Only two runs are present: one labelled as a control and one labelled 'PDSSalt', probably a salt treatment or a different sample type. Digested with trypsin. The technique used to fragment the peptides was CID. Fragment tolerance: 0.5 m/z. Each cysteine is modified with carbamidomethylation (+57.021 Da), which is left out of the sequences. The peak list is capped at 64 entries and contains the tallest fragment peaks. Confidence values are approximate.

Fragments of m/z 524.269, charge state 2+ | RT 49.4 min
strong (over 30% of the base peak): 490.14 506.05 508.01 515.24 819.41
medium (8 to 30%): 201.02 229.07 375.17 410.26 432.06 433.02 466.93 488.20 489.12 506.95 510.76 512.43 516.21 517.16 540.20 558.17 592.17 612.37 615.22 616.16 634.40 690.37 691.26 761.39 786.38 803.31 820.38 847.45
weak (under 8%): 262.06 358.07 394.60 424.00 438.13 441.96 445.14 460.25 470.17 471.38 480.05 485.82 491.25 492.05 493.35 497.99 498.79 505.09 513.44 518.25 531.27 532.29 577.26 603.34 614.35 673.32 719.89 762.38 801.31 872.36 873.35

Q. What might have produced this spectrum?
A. DIESLDLSR, 99%

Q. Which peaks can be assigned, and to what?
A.
m/z 515.24: precursor-H2O++
m/z 819.41: y7
m/z 490.14: y4
m/z 690.37: y6
m/z 820.38: y7 M+1
m/z 540.20: b5-H2O
m/z 229.07: b2
m/z 201.02: a2
m/z 410.26: y7++
m/z 558.17: b5
m/z 375.17: y3
m/z 466.93: y8++
m/z 786.38: b7
m/z 691.26: y6 M+1
m/z 603.34: y5
m/z 262.06: y2
m/z 801.31: y7-H2O
m/z 873.35: b8
m/z 358.07: b3
m/z 445.14: b4
m/z 491.25: y4 M+1